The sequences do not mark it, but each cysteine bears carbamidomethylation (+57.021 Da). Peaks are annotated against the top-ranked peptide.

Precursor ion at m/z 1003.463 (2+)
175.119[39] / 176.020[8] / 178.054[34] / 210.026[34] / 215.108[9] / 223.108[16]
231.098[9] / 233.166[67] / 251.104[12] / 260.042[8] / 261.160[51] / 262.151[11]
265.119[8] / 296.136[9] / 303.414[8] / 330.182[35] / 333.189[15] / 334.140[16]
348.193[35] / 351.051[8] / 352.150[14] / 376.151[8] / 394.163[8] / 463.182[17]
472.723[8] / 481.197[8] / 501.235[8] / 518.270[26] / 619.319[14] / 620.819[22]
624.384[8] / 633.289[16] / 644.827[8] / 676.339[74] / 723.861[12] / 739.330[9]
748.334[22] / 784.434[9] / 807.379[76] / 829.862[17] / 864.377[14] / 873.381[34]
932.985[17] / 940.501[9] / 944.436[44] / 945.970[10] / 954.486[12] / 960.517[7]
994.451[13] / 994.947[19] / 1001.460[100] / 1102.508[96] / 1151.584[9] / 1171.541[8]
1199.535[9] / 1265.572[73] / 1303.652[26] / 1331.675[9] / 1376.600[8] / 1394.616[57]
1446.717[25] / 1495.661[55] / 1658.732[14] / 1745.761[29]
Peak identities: y1 +R (175.119) | y2 +S (262.151) | y3 +A (333.189) | y5 +GQ (518.270) | y6 +T (619.319) | y7 +G (676.339) | y8 +M (807.379) | y9 +H (944.436) | y9 2+ (472.723) | y10 +G (1001.460) | y10 2+ (501.235) | y11 +T (1102.508) | y12 +Y (1265.572) | y12 2+ (633.289) | y13 +E (1394.616) | y14 +T (1495.661) | y14 2+ (748.334) | y15 +Y (1658.732) | y15 2+ (829.862) | y16 +S (1745.761) | y16 2+ (873.381) | b2 +FL (261.160) | b3 +S (348.193) | b10 (1199.535) | y13-H2O (1376.600) | y14-H2O 2+ (739.330) | b3-H2O (330.182) | b16-NH3 2+ (864.377) | a2 (233.166) | a10 (1171.541) | p-H2O 2+ (994.451) | p-NH3 2+ (994.947) | int SY-CO (223.108) | int TE (231.098) | int SY (251.104) | int YT (265.119) | int TGH (296.136) | int SYT-H2O (334.140) | int SYT (352.150) | int YTE-H2O (376.151) | int YTE (394.163) | int SYTE (481.197)
Candidates:
1) FLSYTEYTGHMGTGQASR 99%
Elemental formula: C87H128N24O29S; Calculated mass: 2004.9000 Da; Backbone bonds with an ion: 15 of 17; Source protein: Surface-adhesin protein E-like domain-containing protein (NITINOP_2099, A0A0S4KTG8); Organism: Candidatus Nitrospira; Measured neutral mass: 2004.911 Da

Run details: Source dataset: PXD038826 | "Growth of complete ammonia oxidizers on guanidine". The sample was taken from Candidatus Nitrospira inopinata. Proteolytic enzyme: trypsin. Acquisition: HCD on Q Exactive HF.